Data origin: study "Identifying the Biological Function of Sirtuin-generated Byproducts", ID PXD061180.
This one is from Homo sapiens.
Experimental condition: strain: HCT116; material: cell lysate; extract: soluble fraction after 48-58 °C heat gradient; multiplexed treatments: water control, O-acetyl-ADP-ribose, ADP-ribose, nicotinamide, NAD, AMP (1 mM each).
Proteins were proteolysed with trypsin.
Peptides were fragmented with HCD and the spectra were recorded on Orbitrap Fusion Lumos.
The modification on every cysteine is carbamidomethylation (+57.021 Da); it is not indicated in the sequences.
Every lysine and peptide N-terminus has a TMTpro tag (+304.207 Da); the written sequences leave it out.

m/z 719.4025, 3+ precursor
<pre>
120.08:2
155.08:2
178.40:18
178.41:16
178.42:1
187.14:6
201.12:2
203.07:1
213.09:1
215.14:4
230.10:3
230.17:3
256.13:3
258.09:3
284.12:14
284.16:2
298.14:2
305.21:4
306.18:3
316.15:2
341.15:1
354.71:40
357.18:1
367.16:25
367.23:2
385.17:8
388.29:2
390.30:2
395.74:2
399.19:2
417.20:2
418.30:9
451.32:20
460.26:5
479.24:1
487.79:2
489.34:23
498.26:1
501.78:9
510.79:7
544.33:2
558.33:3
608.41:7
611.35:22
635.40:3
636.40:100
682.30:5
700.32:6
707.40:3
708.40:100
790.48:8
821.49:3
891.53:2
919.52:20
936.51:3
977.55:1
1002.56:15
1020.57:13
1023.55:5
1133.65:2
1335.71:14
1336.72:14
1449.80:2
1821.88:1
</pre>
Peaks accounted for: y1 (451.32), y2 (611.35), y2(2+) (306.18), y3 (708.40), y3(2+) (354.71), y4 (821.49), y5 (936.51), y6 (1023.55), b1 (418.30), b2 (489.34), b3 (636.40), b5 (790.48), b6 (919.52), b7 (1020.57), b8 (1133.65), b10 (1335.71), b7-H2O (1002.56), a1 (390.30), a3 (608.41), a6 (891.53), PG internal (155.08), TL-CO internal (187.14), LS internal (201.12), SD internal (203.07), TL internal (215.14), PC-CO internal (230.10), PC internal (258.09), PGE internal (284.12), LSD-H2O internal (298.14), LSD internal (316.15), PGET internal (385.17), TLSD internal (417.20), PGETL internal (498.26), imm F (120.08), tag ion (305.21), b10 M+1 (1336.72)
Hits: {"LAFPGETLSDIPCK": 0.99}
Chemical formula: C85[13C]14H160N18[15N]4O28S
Mass error: +0.6 ppm
Explained intensity: 79%
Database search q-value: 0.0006
Source protein: Chromatin assembly factor 1 subunit A (CHAF1A, Q13111)
Taxon: Homo sapiens
Order not fixed by the main ion series: P4-G5